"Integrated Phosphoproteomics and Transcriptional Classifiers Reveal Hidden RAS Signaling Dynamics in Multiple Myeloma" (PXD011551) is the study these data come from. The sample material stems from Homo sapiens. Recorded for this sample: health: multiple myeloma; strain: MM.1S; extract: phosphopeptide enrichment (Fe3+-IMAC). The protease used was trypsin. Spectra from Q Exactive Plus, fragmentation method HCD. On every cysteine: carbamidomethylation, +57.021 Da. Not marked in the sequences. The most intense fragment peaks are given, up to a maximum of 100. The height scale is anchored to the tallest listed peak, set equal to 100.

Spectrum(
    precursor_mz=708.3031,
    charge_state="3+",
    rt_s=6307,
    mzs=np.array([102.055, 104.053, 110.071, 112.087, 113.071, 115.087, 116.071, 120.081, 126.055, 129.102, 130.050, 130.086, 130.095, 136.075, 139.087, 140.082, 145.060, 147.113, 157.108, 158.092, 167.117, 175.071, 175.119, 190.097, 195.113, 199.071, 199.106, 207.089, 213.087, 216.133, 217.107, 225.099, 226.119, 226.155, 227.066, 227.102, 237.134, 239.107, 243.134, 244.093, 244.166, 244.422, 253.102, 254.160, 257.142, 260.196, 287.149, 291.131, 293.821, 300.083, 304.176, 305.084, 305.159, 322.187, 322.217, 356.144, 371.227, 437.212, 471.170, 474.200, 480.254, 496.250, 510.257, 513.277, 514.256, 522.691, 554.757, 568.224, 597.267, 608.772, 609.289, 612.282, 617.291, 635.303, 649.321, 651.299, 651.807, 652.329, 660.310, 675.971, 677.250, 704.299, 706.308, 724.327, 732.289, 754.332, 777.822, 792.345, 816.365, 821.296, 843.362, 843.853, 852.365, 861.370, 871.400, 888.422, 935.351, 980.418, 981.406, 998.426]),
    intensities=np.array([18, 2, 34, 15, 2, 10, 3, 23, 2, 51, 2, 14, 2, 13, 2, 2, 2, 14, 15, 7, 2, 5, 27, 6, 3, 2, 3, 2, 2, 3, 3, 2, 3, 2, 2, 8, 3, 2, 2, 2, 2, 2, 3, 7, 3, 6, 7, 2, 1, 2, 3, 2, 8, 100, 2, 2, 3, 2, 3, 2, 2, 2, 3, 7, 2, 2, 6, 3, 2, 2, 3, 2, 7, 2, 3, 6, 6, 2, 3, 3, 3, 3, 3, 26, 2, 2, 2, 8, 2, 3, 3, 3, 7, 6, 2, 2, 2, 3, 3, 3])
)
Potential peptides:
  RPPEEDFRHS[Phospho]PEEDFR (99%)
Molecular formula: C88H128N27O33P; Monoisotopic mass: 2121.8905 Da; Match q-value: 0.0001; Protein's organism: Homo sapiens; Neutral mass: 2121.887 Da
Fragment matches: y1 = 175.12, y2 = 322.19, y3 = 437.21, y6 = 792.35, b2 = 254.16, b4 = 480.25, b5 = 609.29, b6 = 724.33, b7 = 871.40, b8++ = 514.26, b13++ = 843.85, y1-H2O = 157.11, y1-NH3 = 158.09, y2-H2O = 304.18, y2-NH3 = 305.16, y7-H3PO4 = 861.37, y7-H2O++ = 471.17, y8-H3PO4 = 998.43, y10-H3PO4++ = 651.30, b2-NH3 = 237.13, b6-H2O = 706.31, b10-H3PO4++ = 617.29, b14-H3PO4++ = 852.37, internal PP-CO = 167.12, internal PP = 195.11, internal PE-CO = 199.11, internal PE = 227.10, internal PEE = 356.14, internal PPEED = 568.22, imm E = 102.06, imm H = 110.07, imm R-NH3 = 112.09, imm F = 120.08